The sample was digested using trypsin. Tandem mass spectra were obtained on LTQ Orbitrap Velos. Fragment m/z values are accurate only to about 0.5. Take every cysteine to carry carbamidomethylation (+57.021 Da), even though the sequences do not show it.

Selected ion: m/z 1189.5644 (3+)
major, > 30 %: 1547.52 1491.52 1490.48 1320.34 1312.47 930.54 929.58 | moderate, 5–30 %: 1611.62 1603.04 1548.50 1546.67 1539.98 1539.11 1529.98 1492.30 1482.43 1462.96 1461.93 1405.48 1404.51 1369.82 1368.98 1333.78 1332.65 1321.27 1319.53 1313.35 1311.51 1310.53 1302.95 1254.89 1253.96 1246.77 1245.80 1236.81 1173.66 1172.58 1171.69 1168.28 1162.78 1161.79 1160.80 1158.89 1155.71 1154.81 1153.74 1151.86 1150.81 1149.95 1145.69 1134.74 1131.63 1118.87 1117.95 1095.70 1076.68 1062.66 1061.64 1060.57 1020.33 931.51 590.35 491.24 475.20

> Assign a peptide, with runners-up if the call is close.
CWQLGDANPILFIHDVGAGGLSNAMPELVSDGGR (99%)

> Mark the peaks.
929.58: y9
1490.48: y30^2
930.54: y9 isotope
1245.80: y12
1404.51: y28^2
1060.57: y10
1246.77: y12 isotope
1368.98: y27^2
1332.65: y13
1161.79: b22^2
491.24: y5
1076.68: y22^2
1333.78: y13 isotope
1131.63: y11
1461.93: y29^2
475.20: b3
1020.33: y21^2
1539.11: b29^2
1529.98: b29-H2O^2
590.35: y6
1302.95: y26-H2O^2
1117.95: b21^2